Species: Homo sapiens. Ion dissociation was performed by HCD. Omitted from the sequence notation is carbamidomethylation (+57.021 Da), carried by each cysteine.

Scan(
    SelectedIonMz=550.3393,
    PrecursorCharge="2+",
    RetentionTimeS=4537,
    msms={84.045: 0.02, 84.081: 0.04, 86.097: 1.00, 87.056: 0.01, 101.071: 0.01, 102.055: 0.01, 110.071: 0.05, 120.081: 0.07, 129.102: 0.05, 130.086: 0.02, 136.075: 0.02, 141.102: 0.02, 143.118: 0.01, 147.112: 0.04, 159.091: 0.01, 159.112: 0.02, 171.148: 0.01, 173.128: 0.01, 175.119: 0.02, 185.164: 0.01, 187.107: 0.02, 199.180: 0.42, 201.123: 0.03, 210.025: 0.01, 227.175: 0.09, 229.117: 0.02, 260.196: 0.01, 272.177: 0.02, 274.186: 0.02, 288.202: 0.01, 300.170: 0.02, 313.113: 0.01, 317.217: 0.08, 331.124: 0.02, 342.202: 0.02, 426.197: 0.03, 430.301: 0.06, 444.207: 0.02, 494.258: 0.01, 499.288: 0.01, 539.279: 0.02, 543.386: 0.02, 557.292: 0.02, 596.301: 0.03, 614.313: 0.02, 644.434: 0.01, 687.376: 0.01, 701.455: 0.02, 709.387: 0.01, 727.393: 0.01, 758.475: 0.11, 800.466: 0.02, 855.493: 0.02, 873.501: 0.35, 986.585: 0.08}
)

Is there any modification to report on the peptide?
Yes, the peptide bears deamidation on N3.

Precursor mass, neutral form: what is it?
Subtract 1.00728 from the m/z and multiply the result by 2: 1098.664 Da.

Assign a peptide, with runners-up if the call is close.
ILN[+0.9840]GGTLLGLK
Chance of being right: 99%

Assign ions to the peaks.
| m/z | ion |
|---|---|
| 86.097 | immonium L/I |
| 199.180 | a2 |
| 873.501 | y9 |
| 758.475 | y8 |
| 227.175 | b2 |
| 317.217 | y3 |
| 986.585 | y10 |
| 430.301 | y4 |
| 129.102 | y1-18 |
| 84.081 | immonium K-17 |
| 147.112 | y1 |
| 201.123 | int LN[+0.9840]-28 |
| 543.386 | y5 |
| 855.493 | y9-18 |
| 331.124 | int N[+0.9840]GGT |
| 229.117 | int LN[+0.9840] |
| 130.086 | y1-17 |
| 701.455 | y7 |
| 557.292 | b6 |
| 342.202 | b3 |
| 539.279 | b6-18 |
| 260.196 | y2 |
| 644.434 | y6 |

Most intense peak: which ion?
m/z 86.097 is assigned as immonium L/I, that is, the immonium ion of leucine or isoleucine.